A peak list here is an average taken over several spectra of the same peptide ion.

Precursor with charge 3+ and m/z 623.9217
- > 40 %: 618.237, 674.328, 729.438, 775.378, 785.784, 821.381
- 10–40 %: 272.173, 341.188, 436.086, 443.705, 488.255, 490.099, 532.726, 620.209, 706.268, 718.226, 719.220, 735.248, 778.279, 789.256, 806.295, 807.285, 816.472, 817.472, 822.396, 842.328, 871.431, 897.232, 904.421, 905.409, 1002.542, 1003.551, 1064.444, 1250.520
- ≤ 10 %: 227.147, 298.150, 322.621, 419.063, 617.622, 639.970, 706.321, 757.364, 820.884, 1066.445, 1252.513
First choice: WIC(cam)C(cam)DAC(cam)ETWFHGK
Estimated probability: 0.99
Calculated monoisotopic mass: 1868.7433 Da
Intensity explained: 58%
Cleavages seen: 10 of 13
Fragment matches: 272.173 is a2 | 341.188 is y3 | 436.086 is internal C(cam)C(cam)D | 443.705 is y7-H2O(2+) | 488.255 is y4 | 532.726 is y8(2+) | 618.237 is precursor-NH3(3+) | 674.328 is y5 | 735.248 is b5 | 757.364 is y6-H2O | 775.378 is y6 | 778.279 is a6 | 785.784 is y12(2+) | 806.295 is b6 | 842.328 is y13(2+) | 904.421 is y7 | 905.409 is y7 isotope | 1064.444 is y8 | 1250.520 is y10

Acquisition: Sample: Zea mays. The method of fragmentation was CID.